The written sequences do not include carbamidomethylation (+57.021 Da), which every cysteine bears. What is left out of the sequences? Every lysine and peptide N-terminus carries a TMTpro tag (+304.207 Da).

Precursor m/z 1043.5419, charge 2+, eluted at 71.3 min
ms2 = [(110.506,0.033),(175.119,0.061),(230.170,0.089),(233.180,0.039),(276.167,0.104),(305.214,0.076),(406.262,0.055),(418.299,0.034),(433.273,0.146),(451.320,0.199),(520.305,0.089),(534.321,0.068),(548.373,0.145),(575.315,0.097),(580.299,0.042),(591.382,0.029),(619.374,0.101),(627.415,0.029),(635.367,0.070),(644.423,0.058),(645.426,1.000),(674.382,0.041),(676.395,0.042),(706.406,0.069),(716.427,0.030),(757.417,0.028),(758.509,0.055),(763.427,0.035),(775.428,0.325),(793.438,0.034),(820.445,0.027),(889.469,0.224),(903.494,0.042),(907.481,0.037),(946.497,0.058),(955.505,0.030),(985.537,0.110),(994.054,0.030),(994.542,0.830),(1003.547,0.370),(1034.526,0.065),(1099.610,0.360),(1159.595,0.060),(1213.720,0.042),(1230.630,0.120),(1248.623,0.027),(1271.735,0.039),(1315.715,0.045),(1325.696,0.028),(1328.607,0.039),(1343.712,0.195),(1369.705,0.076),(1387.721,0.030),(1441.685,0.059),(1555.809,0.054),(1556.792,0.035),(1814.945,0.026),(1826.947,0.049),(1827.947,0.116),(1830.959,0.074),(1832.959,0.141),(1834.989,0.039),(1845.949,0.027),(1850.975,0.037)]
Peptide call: QSVGSGS[Phospho]PVQTVGLETR 0.90
Chemical formula: C78[13C]7H146N23[15N]2O33P
Calculated monoisotopic mass: 2085.0428 Da
Bond coverage: 13 of 16
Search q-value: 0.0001
Protein match: Adenomatous polyposis coli protein (Apc, Q61315)
Taxon: Mus musculus
Residues the ladder does not order: P8-V9, G13-E15
Explained peaks: 175.119 [y1]; 276.167 [y2]; 575.315 [y5]; 674.382 [y6]; 775.428 [y7]; 903.494 [y8]; 1099.610 [y10]; 433.273 [b1]; 520.305 [b2]; 619.374 [b3]; 676.395 [b4]; 763.427 [b5]; 820.445 [b6]; 757.417 [y7-H2O]; 985.537 [y9-NH3]; 1369.705 [y14-H3PO4]; 1555.809 [y16-H3PO4]; 889.469 [b7-H3PO4]; 591.382 [a3]; 994.542 [precursor-H3PO4²⁺]; 1034.526 [precursor-H2O²⁺]; 305.214 [whole tag]

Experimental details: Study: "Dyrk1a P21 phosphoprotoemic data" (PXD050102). Sample: Mus musculus. The sample: material: whole brain; time: postnatal day 21; extract: phosphopeptide immunoaffinity enrichment. The peptides come from proteins digested with trypsin. The fragmentation method was HCD, and the measurements were made on Orbitrap Fusion.